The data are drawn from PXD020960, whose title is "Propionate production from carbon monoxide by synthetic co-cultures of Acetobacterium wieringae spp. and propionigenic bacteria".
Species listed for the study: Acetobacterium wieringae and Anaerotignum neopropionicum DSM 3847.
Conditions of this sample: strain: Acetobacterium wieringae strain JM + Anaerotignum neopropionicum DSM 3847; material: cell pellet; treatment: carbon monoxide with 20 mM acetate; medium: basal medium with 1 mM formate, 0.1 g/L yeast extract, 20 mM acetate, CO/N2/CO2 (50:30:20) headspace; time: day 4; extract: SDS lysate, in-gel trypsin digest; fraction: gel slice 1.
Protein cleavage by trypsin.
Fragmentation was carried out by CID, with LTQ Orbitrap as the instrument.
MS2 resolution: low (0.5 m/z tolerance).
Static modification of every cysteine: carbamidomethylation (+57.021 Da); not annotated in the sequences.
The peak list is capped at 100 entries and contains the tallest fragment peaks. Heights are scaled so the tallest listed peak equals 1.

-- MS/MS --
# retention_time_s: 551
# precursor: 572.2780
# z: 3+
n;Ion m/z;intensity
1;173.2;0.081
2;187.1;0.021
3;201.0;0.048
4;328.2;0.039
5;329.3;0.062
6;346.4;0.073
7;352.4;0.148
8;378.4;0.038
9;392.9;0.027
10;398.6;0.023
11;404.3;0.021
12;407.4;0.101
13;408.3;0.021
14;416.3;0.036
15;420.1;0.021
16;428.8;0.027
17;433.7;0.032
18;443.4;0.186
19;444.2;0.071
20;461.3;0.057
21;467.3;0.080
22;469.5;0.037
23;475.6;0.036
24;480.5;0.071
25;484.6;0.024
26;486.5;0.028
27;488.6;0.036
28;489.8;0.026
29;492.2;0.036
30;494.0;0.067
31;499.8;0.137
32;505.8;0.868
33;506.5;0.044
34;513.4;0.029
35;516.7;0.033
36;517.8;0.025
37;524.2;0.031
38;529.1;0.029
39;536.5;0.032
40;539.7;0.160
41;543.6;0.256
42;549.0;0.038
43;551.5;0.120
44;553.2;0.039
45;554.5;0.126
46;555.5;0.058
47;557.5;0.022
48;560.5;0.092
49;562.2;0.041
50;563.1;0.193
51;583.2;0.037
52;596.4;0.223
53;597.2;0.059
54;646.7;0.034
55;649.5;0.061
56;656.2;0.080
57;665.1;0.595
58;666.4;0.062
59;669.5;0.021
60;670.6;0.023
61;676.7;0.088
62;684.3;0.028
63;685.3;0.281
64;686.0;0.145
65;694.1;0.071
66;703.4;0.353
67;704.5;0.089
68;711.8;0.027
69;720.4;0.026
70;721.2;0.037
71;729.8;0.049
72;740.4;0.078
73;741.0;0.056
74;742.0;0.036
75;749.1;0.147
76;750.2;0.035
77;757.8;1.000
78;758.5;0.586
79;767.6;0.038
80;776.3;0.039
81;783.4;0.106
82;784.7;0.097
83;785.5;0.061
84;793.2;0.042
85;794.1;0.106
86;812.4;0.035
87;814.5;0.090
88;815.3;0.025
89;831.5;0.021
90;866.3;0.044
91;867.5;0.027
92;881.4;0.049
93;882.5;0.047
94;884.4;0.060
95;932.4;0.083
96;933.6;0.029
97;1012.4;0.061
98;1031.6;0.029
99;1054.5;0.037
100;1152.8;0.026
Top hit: SLGEHCVTQGGKDQAK 0.99
Elemental formula: C69H115N23O26S
Mass error: +1.0 ppm
Backbone bonds with an ion: 10 of 15
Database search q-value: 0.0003
Measured neutral mass: 1713.812 Da
Stretches of unproven order: G3-E4, G10-K12, D13-A15
Ions assigned: 461.3 (y4) | 703.4 (y7) | 352.4 (y7²⁺) | 831.5 (y8) | 932.4 (y9) | 1031.6 (y10) | 596.4 (y11²⁺) | 665.1 (y12²⁺) | 757.8 (y14²⁺) | 505.8 (y14³⁺) | 814.5 (y15²⁺) | 543.6 (y15³⁺) | 524.2 (b5) | 684.3 (b6) | 783.4 (b7) | 884.4 (b8) | 1012.4 (b9) | 784.7 (b15²⁺) | 407.4 (y8-H2O²⁺) | 173.2 (a2) | 676.7 (b13-H2O²⁺ or b13-NH3²⁺) | 685.3 (b13²⁺ or y7-H2O) | 749.1 (y14-H2O²⁺ or b14²⁺) | 704.5 (y7 iso1)